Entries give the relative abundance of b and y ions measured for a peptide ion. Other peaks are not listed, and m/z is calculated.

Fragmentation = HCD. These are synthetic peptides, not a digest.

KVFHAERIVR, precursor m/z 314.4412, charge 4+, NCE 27
175.119 10 y1
272.190 7 y4^2
274.187 4 y2
294.175 43 y7^3
336.711 13 y5^2
343.198 27 y8^3
372.230 96 y6^2
376.221 26 y9^3
387.271 6 y3
440.759 100 y7^2
514.293 78 y8^2
743.452 1 y6

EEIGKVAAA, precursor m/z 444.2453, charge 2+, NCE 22
161.092 30 y2
232.129 5 y3
259.092 30 b2
315.203 48 y7^2
331.198 4 y4
372.177 4 b3
379.724 1 y8^2
399.721 4 b8^2
459.293 8 y5
516.314 100 y6
629.398 50 y7
727.398 5 b7
798.436 6 b8

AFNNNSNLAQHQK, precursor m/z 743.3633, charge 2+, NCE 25
147.113 9 y1
219.113 17 b2
275.171 19 y2
333.156 10 b3
412.230 36 y3
447.199 8 b4
540.289 21 y4
561.242 9 b5
577.289 18 y10^2
606.281 2 b11^2
611.326 38 y5
634.311 100 y11^2
648.274 4 b6
670.311 10 b12^2
707.845 22 y12^2
724.410 13 y6
762.317 3 b7
838.453 20 y7
875.401 10 b8
925.485 38 y8
946.438 6 b9
1039.528 25 y9
1074.496 7 b10
1153.571 23 y10
1211.555 17 b11
1267.614 14 y11
1339.614 8 b12

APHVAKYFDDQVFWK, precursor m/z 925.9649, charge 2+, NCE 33
147.113 26 y1
169.097 13 b2
306.156 100 b3
333.192 79 y2
405.224 44 b4
476.262 30 b5
480.261 52 y3
604.357 15 b6
707.388 11 y5
822.414 17 y6
841.920 23 y13^2
890.446 9 y14^2
1084.510 20 y8
1247.573 34 y9
1272.601 10 b11
1371.669 15 b12
1375.668 20 y10
1446.705 54 y11

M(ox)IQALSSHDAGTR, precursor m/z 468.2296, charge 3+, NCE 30
175.119 18 y1
261.127 22 b2
276.167 3 y2
328.659 52 y6^2
333.188 20 y3
372.175 28 y7^2
389.185 15 b3
404.225 88 y4
415.691 83 y8^2
460.222 13 b4
472.233 53 y9^2
507.752 70 y10^2
519.252 100 y5
564.261 30 b11^2
571.781 37 y11^2
628.323 15 y12^2
656.311 38 y6
743.343 38 y7
830.375 75 y8
943.459 33 y9
1014.496 13 y10

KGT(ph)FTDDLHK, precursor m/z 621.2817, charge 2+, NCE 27
147.113 72 y1
186.124 92 b2
284.172 80 y2
367.138 51 b3
397.256 95 y3
512.283 40 y4
548.229 79 b9^2
557.234 74 y9^2
627.310 13 y5
728.357 39 y6
730.281 32 b6
845.308 99 b7
875.426 100 y7
1056.440 12 y8
1095.451 38 b9
1113.461 44 y9

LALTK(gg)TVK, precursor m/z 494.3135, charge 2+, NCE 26
147.113 9 y1
185.128 51 b2
246.181 3 y2
298.213 6 b3
345.711 2 y5^2
347.229 6 y3
399.260 3 b4
402.253 34 y6^2
437.771 8 y7^2
589.367 17 y4
641.398 2 b5
690.414 56 y5
742.446 2 b6
803.499 100 y6
841.514 3 b7
874.536 45 y7

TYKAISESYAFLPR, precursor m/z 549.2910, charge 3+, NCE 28
175.119 4 y1
265.118 4 b2
266.666 5 y4^2
272.172 24 y2
302.184 4 y5^2
383.716 5 y6^2
385.256 31 y3
393.213 1 b3
397.208 2 b7^2
427.232 1 y7^2
440.724 6 b8^2
464.250 4 b4
522.256 2 b9^2
532.324 100 y4
535.269 1 y9^2
557.774 2 b10^2
577.334 8 b5
603.361 85 y5
664.366 4 b6
691.377 4 y12^2
766.425 16 y6
793.409 6 b7
853.457 8 y7
880.441 18 b8
1043.504 5 b9
1114.542 3 b10

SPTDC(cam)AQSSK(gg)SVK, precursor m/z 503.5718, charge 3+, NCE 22
147.113 19 y1
185.092 27 b2
331.695 12 y5^2
333.213 18 y3
375.211 15 y6^2
439.241 10 y7^2
554.774 11 y9^2
561.197 19 b5
575.351 15 y4
588.751 9 b10^2
612.288 31 y10^2
632.234 31 b6
662.383 35 y5
662.812 100 y11^2
749.415 95 y6
760.293 18 b7
877.474 11 y7

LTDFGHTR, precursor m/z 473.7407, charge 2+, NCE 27
175.119 4 y1
215.139 25 b2
235.627 2 y4^2
276.167 8 y2
309.161 17 y5^2
330.166 11 b3
366.675 28 y6^2
413.226 8 y3
417.199 62 y7^2
470.247 36 y4
617.315 43 y5
671.315 2 b6
732.342 100 y6
833.390 45 y7

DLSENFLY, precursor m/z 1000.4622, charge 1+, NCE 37
182.081 8 y1
229.118 100 b2
295.165 13 y2
316.150 38 b3
445.193 12 b4
559.236 11 b5
706.304 30 b6

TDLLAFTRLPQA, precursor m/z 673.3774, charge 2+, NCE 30
217.082 40 b2
315.166 37 y3
330.166 91 b3
428.250 8 y4
443.250 15 b4
514.287 7 b5
584.352 13 y5
685.399 36 y6
832.468 78 y7
903.505 100 y8
918.504 17 b8
1016.589 32 y9
1031.588 22 b9
1129.673 8 y10

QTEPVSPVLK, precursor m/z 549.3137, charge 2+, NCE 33
147.113 29 y1
230.114 25 b2
260.197 31 y2
359.156 8 b3
359.265 3 y3
370.239 100 y7^2
456.318 51 y4
543.350 62 y5
642.419 18 y6
739.471 95 y7
868.514 19 y8
969.562 5 y9

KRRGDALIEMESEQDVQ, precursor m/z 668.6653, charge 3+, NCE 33
147.076 78 y1
246.145 8 y2
307.180 2 b5^2
399.241 1 b7^2
441.304 1 b3
455.783 4 b8^2
520.304 12 b9^2
585.824 7 b10^2
650.346 26 b11^2
693.862 7 b12^2
758.383 24 b13^2
822.412 9 b14^2
879.926 100 b15^2
929.460 9 b16^2